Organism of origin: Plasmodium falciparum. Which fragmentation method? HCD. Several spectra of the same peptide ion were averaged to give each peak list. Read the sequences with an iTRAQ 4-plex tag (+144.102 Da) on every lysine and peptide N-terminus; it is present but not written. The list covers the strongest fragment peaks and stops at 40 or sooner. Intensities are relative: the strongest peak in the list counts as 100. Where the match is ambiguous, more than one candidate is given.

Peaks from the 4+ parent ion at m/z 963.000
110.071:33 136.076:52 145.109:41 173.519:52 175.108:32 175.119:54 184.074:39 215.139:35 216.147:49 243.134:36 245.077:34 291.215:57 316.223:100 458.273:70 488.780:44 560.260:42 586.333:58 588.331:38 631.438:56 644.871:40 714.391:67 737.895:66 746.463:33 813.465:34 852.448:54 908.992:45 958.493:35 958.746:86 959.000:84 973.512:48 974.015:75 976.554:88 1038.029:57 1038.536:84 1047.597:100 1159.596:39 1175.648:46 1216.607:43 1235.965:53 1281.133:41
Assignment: ALEQQVEEMKTQLEELEDELQATEDAKLR [confident]
Modified residues: only the fixed ones | Chemical formula: C155[13C]9H274N41[15N]3O59S | Calculated monoisotopic mass: 3847.9726 Da | Intensity explained: 81% | Order not fixed by the main ion series: L2-E3, E7-K10, T11-Q12, L16-D18, T23-E24, A26-L28
Fragment annotation: y1 175.119, y4 631.438, y4(2+) 316.223, y5 746.463, y7 976.554, y7(2+) 488.780, y8 1047.597, y9 1175.648, y9(2+) 588.331, y10(2+) 644.871, b1 216.147, b3 458.273, b4 586.333, b5 714.391, b6 813.465, b10(2+) 737.895, b12(2+) 852.448, b13(2+) 908.992, b14(2+) 973.512, b15(2+) 1038.029, b18(2+) 1216.607, b19(2+) 1281.133, parent-18(4+) 958.493, parent-17(4+) 958.746, internal-LE-28 215.139, internal-LE 243.134, internal-ED 245.077, intact tag 145.109, parent-17(4+) iso1 959.000, b14(2+) iso1 974.015, b15(2+) iso1 1038.536